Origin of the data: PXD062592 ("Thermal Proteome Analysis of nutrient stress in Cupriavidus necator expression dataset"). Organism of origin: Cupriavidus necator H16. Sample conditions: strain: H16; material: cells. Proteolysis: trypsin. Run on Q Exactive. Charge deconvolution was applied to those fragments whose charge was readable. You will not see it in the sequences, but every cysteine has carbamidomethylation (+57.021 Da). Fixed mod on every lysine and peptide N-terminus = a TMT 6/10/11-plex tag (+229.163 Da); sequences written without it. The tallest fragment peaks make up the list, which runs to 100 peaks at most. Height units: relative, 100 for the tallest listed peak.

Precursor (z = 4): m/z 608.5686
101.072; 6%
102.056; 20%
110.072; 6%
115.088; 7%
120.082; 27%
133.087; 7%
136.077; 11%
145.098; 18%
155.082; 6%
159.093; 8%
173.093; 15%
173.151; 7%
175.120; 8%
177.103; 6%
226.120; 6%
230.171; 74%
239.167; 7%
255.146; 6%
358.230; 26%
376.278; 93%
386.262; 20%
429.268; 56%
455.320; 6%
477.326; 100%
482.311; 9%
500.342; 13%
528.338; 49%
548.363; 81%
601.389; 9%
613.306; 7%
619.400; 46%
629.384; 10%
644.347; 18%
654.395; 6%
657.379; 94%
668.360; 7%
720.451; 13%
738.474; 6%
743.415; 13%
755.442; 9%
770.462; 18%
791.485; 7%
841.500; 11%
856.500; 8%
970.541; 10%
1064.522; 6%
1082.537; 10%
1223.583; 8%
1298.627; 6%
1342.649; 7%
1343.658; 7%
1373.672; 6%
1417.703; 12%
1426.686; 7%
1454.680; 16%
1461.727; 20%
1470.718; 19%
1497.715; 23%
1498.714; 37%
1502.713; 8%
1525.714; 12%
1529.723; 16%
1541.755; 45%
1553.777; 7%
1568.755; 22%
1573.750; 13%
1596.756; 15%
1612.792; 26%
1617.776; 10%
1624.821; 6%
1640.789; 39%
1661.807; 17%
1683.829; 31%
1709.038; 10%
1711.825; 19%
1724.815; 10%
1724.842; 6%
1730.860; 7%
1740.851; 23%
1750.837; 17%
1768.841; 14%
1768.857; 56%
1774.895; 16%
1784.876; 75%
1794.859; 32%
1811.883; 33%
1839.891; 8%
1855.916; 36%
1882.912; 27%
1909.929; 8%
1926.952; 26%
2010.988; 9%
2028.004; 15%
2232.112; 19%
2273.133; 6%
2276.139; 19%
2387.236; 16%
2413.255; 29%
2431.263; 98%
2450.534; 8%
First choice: unidentified
Measured neutral mass: 2430.245 Da